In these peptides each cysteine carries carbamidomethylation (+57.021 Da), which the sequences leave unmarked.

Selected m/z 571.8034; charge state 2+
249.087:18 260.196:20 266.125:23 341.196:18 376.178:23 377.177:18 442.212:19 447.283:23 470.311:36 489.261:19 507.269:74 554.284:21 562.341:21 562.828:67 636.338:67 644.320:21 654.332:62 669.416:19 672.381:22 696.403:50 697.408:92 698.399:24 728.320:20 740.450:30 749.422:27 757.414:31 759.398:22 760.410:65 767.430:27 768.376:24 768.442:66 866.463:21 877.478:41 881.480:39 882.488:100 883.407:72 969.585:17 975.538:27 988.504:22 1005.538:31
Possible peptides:
1. HQQLFNDIK (0.99)
Calculated monoisotopic mass: 1141.5880 Da | Mass error: +3.7 ppm | Backbone bonds with an ion: 7 of 8 | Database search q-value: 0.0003 | Residues whose order the peaks leave open: I8-K9
What each peak is: {"b4": 507.269, "b7": 883.407, "y5": 636.338, "b5": 654.332, "y7": 877.478, "y8": 1005.538, "y6": 749.422, "b6": 768.376, "b3-H2O": 376.178, "b2": 266.125, "y8-NH3": 988.504, "y2": 260.196, "y4": 489.261, "b7^2": 442.212}

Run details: The sample is from Adineta vaga. Recorded for this sample: material: whole animal soluble protein extract. Protein digestion was performed with trypsin. Data were collected on timsTOF Pro.